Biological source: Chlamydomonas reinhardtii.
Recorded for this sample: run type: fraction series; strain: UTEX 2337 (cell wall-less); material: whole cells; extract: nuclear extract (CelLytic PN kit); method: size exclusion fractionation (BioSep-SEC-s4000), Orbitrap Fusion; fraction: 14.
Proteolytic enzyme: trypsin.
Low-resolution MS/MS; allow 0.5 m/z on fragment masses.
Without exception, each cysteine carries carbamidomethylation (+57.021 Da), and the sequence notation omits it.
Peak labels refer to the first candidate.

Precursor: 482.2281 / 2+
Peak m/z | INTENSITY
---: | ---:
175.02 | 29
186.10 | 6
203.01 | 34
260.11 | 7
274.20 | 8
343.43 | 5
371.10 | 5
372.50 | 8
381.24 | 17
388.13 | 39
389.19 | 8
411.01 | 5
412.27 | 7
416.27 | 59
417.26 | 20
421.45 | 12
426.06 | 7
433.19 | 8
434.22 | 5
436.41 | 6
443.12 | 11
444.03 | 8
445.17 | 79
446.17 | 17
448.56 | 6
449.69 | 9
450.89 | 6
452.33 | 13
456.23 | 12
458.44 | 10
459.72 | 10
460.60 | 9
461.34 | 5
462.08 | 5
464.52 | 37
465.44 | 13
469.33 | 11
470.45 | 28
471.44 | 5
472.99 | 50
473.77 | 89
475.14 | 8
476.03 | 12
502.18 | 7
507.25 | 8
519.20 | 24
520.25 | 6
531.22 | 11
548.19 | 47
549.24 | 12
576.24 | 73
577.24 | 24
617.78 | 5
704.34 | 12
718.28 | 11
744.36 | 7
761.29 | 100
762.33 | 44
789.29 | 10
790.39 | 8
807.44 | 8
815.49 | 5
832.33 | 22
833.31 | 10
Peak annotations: 274.20 (y2 +VR) | 445.17 (y4 +GN) | 576.24 (y5 +M) | 704.34 (y6 +Q) | 761.29 (y7 +G) | 381.24 (y7++) | 832.33 (y8 +A) | 203.01 (b2 +MA) | 260.11 (b3 +G) | 519.20 (b5 +QM) | 789.29 (b8 +GNV) | 744.36 (y7-NH3) | 502.18 (b5-NH3) | 175.02 (y1 or a2) | 388.13 (y3 or b4) | 472.99 (prec-H2O++) | 446.17 (y4 iso1) | 520.25 (b5 iso1) | 577.24 (y5 iso1) | 762.33 (y7 iso1) | 833.31 (y8 iso1)
Top candidate: MAGQMGNVR
Confidence: confident
Modified residues: none; Formula: C37H66N14O12S2; Calculated mass: 962.4426 Da; Precursor mass error: -1.0 ppm; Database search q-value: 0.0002; Order not shown by the fragments: G6-N7